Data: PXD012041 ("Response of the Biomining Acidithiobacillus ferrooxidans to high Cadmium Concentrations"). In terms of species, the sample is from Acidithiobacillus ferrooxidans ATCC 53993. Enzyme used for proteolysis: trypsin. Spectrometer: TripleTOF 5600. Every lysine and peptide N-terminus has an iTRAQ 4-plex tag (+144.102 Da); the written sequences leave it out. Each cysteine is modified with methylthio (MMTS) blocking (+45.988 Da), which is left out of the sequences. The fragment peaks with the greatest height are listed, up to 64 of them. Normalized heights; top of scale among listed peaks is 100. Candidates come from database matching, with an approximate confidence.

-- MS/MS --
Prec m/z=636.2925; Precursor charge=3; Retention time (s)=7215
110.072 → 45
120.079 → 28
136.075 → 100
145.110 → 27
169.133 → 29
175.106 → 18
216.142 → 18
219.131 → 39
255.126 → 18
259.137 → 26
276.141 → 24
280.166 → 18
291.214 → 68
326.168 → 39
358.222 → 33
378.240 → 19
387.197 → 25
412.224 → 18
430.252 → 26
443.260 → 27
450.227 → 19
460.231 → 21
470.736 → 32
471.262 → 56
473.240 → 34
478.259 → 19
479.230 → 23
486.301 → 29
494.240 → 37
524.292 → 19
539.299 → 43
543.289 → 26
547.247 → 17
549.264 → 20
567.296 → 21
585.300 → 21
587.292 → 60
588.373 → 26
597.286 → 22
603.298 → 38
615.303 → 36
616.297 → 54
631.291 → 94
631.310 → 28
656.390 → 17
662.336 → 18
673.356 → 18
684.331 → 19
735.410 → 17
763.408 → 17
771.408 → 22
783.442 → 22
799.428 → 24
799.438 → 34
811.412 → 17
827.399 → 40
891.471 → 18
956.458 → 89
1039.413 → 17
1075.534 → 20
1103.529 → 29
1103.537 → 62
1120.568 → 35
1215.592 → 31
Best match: M[Oxidation]TTHPVEFQMYYSL
Chance of being right: 80%
Lower-ranked matches: MTTHPVEFQM[Oxidation]YYSL (5%)
Observed mass: 1905.856 Da
Marked peaks (first sequence): [(110.072, "imm H"), (120.079, "imm F"), (136.075, "imm Y"), (145.110, "cleaved tag"), (219.131, "y2"), (326.168, "internal PVE"), (473.240, "internal PVEF"), (494.240, "b3"), (567.296, "b4-CH4SO"), (603.298, "a4"), (616.297, "b9++"), (631.291, "b4"), (956.458, "b7"), (1075.534, "a8"), (1103.529, "b8")]